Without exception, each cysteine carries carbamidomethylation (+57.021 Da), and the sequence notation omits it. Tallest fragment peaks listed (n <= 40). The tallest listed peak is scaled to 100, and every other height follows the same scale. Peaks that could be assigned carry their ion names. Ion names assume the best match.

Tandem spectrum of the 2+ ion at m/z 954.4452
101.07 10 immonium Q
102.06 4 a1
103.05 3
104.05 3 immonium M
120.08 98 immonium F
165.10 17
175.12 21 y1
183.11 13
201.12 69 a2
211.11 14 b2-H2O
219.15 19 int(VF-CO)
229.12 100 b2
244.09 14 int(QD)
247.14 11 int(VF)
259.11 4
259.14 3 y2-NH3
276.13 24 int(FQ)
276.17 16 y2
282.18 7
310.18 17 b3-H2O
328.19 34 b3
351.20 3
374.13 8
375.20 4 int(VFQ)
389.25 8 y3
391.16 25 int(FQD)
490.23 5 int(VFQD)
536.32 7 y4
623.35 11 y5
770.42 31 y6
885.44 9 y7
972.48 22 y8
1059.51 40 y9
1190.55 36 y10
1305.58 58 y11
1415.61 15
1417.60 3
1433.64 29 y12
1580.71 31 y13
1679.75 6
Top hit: EVVFQDMSSDFSFITR
Est. probability: 99%
Modified residues: none
Monoisotopic mass: 1906.8771 Da
Mass error: -0.7 ppm
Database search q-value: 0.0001
Species: Cupriavidus necator
Precursor neutral mass: 1906.876 Da

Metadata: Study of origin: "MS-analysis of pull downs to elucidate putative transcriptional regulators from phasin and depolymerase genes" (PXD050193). organism=Cupriavidus necator H16. Sample conditions: strain: Re2058/pCB113 (derived from H16); material: promoter pull-down eluate from crude protein extract; medium: mineral salts medium with canola oil and urea; treatment: promoter DNA pull-down. The proteins underwent trypsin digestion. The mass spectrometer used for acquisition was Q Exactive HF. Fragment peaks have been charge-reduced to 1+ wherever their charge could be determined.